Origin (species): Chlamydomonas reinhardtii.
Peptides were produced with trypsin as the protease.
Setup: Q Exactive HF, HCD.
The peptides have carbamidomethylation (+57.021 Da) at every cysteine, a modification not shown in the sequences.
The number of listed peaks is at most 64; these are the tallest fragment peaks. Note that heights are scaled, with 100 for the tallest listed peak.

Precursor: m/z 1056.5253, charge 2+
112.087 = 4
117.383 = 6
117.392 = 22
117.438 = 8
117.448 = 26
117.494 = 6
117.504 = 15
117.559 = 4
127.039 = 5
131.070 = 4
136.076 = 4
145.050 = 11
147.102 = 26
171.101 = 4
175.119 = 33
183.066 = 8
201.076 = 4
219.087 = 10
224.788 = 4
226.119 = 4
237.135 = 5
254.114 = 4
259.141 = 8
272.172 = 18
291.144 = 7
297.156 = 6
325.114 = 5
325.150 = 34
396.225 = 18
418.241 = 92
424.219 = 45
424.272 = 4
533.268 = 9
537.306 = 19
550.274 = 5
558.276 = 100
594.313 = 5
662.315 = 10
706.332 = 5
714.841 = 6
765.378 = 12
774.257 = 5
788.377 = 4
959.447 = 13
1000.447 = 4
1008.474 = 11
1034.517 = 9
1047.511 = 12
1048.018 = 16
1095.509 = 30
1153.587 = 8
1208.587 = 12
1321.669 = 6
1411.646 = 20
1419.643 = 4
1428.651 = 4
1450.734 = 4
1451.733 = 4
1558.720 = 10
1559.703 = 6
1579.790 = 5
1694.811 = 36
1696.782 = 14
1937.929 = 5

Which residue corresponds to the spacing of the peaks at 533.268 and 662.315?
Observed 129.047, residue mass 129.043, matched to glutamate (E).

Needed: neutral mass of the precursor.
2111.036 Da, which is the difference m/z − 1.00728 multiplied by 2.

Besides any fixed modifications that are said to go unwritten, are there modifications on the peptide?
Yes. What should be reported: cyclisation to pyroglutamate on the N-terminus.

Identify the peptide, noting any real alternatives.
[Gln->pyro-Glu]-QAAAVIFPTDRPAEEDAATR
ID confidence: very strong
Competing matches: nothing close

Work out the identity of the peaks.
- immonium R-NH3, 112.087
- y_1, 175.119
- a_3, 226.119
- b_3, 254.114
- y_2-NH3, 259.141
- a_4, 297.156
- b_4, 325.150
- a_5, 396.225
- y_4, 418.241
- b_5, 424.219
- y_5, 533.268
- b_6, 537.306
- y_10(2+), 558.276
- y_6, 662.315
- y_13-NH3(2+), 706.332
- y_13(2+), 714.841
- y_14(2+), 788.377
- y_9, 959.447
- parent-H2O(2+), 1047.511
- parent-NH3(2+), 1048.018
- b_11, 1153.587
- b_13, 1321.669
- y_13-NH3, 1411.646
- y_13, 1428.651
- b_14, 1450.734
- b_14+i, 1451.733
- y_14-NH3, 1558.720
- b_15, 1579.790
- b_16, 1694.811
- b_19, 1937.929

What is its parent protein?
EFHB C-terminal EF-hand domain-containing protein (CHLRE_18g749947v5, A0A2K3CNK8), residues 144 to 163.

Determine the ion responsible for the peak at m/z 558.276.
m/z 558.276 is assigned as y_10(2+), that is, the last 10 residues (RPAEEDAATR), charge 2+.